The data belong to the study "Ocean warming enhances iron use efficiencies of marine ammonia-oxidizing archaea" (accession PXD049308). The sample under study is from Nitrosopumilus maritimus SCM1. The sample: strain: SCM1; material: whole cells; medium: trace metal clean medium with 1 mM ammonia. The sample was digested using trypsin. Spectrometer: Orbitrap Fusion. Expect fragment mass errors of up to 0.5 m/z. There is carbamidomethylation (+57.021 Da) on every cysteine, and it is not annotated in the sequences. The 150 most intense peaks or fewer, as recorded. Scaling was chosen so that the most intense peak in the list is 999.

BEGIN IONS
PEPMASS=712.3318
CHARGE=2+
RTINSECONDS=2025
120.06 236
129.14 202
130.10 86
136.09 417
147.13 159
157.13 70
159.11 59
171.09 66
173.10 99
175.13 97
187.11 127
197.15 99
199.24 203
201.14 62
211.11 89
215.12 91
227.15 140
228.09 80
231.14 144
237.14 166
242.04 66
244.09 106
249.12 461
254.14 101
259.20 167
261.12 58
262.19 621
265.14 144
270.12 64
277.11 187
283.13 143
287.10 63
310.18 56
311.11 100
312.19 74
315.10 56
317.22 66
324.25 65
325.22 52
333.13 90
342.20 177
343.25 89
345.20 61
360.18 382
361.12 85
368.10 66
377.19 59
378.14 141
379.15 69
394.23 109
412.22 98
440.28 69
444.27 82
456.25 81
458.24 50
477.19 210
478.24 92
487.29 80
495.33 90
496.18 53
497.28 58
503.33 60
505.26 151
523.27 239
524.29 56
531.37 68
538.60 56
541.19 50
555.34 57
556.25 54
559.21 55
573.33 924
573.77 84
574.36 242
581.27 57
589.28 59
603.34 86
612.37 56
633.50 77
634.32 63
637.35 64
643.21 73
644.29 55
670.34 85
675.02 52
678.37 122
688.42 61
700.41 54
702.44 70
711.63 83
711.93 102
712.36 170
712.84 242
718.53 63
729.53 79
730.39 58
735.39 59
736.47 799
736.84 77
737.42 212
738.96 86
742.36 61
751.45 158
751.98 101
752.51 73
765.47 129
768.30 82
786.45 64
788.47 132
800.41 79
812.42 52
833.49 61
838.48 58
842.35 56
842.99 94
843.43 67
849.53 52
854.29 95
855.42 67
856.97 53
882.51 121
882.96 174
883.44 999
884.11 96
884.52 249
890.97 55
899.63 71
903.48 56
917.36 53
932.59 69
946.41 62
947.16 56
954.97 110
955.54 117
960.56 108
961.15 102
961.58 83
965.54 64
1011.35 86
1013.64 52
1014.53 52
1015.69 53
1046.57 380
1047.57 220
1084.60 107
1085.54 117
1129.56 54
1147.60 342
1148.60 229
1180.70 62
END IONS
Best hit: EFTYFYPVDSR, 0.99
PTMs: none
Theoretical neutral mass: 1422.6456 Da
Precursor error: +2.4 ppm
Explained intensity: 39%
Source protein: Leucine--tRNA ligase (leuS, A9A564)
Residues: 568-578
Species: Nitrosopumilus maritimus
Annotation: y1 = 175.13, y2 = 262.19, y3 = 377.19, y5 = 573.33, y6 = 736.47, y7 = 883.44, y8 = 1046.57, y9 = 1147.60, b2 = 277.11, b3 = 378.14, b4 = 541.19, b5 = 688.42, y1-H2O = 157.13, y4-H2O = 458.24, y5-H2O = 555.34, y9-H2O = 1129.56, b2-H2O = 259.20, b3-H2O = 360.18, b4-H2O = 523.27, b5-H2O = 670.34, a2 = 249.12, Imm-F = 120.06, Imm-Y = 136.09, b3-H2O M+1 = 361.12, b4-H2O M+1 = 524.29, y9 M+1 = 1148.60